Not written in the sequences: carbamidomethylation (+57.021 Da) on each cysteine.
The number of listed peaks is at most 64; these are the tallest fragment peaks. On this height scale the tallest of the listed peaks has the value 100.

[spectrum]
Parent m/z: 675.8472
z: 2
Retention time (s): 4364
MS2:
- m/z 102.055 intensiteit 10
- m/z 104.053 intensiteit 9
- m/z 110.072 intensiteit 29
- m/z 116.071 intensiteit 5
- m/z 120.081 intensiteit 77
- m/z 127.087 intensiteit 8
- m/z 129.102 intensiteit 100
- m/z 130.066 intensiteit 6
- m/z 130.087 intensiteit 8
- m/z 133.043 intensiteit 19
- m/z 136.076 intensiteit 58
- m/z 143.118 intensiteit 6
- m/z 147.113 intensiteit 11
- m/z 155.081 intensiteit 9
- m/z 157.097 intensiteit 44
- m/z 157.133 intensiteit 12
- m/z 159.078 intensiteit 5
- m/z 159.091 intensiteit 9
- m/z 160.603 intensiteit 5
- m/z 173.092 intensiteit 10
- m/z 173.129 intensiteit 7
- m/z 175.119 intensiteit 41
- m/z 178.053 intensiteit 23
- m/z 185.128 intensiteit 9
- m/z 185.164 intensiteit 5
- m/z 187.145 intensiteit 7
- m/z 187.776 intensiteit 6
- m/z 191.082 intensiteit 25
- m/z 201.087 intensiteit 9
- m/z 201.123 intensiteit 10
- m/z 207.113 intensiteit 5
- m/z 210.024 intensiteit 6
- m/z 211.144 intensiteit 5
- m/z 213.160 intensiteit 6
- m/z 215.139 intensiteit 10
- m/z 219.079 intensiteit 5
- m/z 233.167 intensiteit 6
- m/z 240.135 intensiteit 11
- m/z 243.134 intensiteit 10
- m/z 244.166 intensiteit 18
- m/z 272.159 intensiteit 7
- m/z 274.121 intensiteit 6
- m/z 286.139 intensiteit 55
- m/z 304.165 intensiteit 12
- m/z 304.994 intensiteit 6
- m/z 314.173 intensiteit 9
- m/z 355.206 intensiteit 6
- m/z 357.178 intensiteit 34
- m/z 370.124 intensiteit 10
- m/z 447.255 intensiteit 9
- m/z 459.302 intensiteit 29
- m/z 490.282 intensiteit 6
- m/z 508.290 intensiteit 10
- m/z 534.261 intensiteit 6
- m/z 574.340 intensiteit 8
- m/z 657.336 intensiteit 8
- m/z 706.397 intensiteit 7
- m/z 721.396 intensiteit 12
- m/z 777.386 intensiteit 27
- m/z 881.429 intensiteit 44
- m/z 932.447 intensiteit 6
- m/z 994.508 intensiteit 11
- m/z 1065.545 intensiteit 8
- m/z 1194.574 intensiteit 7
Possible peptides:
* (carb)-LEALCFDGVKR: 99%
Modifications: carbamylation on the N-terminus
Molecular formula: C58H95N17O18S
Calculated mass: 1349.6762 Da
Mass error: +2.7 ppm
Explained intensity: 55%
Backbone bonds with an ion: 8 of 10
Organism: Homo sapiens
Observed mass: 1349.680 Da
Order not fixed by the main ion series: G8-K10
Fragment annotation: a1 129.102 | F immonium 120.081 | b2 286.139 | b1 157.097 | y7 881.429 | y1 175.119 | b3 357.178 | y4 459.302 | C(cam) immonium 133.043 | int AL-CO 157.133 | y6 721.396 | y8 994.508 | int EA-CO 173.092 | E immonium 102.055 | int EAL 314.173 | int EA 201.087 | int AL 185.128 | y5 574.340 | y9 1065.545 | y10 1194.574 | int LC 274.121

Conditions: Species: Homo sapiens. Sample conditions: material: colon tissue; method: LC-MS/MS, Q Exactive HF. The protease used was trypsin. The technique used to fragment the peptides was HCD.